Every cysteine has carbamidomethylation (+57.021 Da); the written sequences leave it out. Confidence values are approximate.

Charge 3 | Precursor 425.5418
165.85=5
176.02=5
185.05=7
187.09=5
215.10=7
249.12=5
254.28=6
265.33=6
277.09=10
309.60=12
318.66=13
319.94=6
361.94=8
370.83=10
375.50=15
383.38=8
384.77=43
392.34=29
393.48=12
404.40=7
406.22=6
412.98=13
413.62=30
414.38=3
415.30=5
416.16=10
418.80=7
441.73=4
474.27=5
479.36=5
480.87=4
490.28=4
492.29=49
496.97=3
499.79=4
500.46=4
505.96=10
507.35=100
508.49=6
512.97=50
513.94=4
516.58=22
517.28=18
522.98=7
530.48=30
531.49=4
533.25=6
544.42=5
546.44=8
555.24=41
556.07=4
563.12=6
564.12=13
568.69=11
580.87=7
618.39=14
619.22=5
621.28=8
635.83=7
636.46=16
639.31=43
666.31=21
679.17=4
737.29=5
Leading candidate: KYAEFENKVM[Oxidation] [confident]
Mods: oxidation on M10
Mass error: +1.8 ppm
Bonds covered: 5 of 9
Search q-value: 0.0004
Protein: 3-deoxy-7-phosphoheptulonate synthase (aroF, A0A1F2PIE3)
Precursor neutral mass: 1273.604 Da
Order taken from the database: K1-E4, N7-K8
Identified fragments:
m/z 265.33: y2
m/z 318.66: y5²⁺
m/z 370.83: b9³⁺
m/z 383.38: y6-H2O²⁺
m/z 384.77: b6²⁺
m/z 392.34: y6²⁺
m/z 474.27: b4-H2O
m/z 492.29: b4 or y8²⁺
m/z 505.96: b8²⁺
m/z 507.35: y4
m/z 508.49: y4 iso1
m/z 546.44: b9-H2O²⁺
m/z 555.24: b9²⁺
m/z 636.46: y5
m/z 639.31: b5

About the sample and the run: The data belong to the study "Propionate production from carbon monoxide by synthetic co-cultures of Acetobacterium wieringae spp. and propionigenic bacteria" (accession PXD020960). The study covers Acetobacterium wieringae and Anaerotignum neopropionicum DSM 3847. Conditions of this sample: strain: Acetobacterium wieringae strain JM + Anaerotignum neopropionicum DSM 3847; material: cell pellet; treatment: carbon monoxide with 20 mM acetate; medium: basal medium with 1 mM formate, 0.1 g/L yeast extract, 20 mM acetate, CO/N2/CO2 (50:30:20) headspace; time: day 15; extract: SDS lysate, in-gel trypsin digest; fraction: gel slice 1. The sample was digested using trypsin. Fragmentation was carried out by CID, with LTQ Orbitrap as the instrument. Fragment tolerance: 0.5 m/z.